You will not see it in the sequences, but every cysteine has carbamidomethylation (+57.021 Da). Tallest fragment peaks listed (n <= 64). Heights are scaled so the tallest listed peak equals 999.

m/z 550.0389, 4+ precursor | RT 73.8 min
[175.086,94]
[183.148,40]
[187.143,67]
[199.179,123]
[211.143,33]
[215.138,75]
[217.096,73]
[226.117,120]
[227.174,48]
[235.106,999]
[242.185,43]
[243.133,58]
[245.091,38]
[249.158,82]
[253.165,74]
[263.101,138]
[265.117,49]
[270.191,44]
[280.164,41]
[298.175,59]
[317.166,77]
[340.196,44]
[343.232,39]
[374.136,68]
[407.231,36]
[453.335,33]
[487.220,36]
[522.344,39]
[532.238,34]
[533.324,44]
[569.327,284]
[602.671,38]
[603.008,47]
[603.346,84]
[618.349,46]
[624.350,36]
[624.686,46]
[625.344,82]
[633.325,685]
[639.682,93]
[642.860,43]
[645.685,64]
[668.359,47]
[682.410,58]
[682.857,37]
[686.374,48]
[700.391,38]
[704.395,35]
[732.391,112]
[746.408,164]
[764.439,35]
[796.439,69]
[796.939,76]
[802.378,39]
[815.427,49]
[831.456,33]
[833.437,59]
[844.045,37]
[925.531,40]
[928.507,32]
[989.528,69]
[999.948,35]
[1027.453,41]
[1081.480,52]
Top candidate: DFETLKVDFLS(+27.99)KLPEM(+15.99)LK [0.70]; else DFETLKVDFLSK(+27.99)LPEM(+15.99)LK [0.20]
Too few site-determining ions to place the modification firmly.
Species: Schistosoma japonicum
Annotated peaks for the leading candidate: 235.106 [a2]; 633.325 [y5]; 569.327 [y5-CH4SO]; 746.408 [y6]; 263.101 [b2]; 732.391 [y12++]; 603.346 [y15+++ 2nd isotope]; 625.344 [y10++]; 317.166 [y5++]; 796.939 [y13++ isotope]; 215.138 [int(TL)]; 796.439 [y13++]; 989.528 [y8]; 374.136 [b3-H2O]; 187.143 [int(TL-CO)]; 645.685 [y16+++]; 833.437 [b7]; 682.410 [y6-CH4SO]; 815.427 [b7-H2O]; 603.008 [y15+++ isotope]; 242.185 [y2-H2O]; 925.531 [y8-CH4SO]; 183.148 [int(LP-CO)]; 343.232 [y3-CH4SO]; 700.391 [y12-CH4SO++]; 245.091 [b2-H2O]; 602.671 [y15+++]; 682.857 [y11++]; 487.220 [int(LPEM(+15.99))]; 407.231 [y3]; 764.439 [y13-CH4SO++]; 211.143 [int(LP)]

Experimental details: The sample is from Mus musculus. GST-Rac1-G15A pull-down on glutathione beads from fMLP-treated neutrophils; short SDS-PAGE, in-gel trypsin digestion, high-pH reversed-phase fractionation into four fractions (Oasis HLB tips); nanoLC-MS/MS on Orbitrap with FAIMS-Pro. Experimental condition: material: neutrophils; treatment: fMLP; bait GST-Rac1-G15A; extract: GST-Rac1-G15A pull-down, high-pH reversed-phase fractions. Protein digestion was performed with trypsin. Measured on Orbitrap Fusion Lumos (HCD).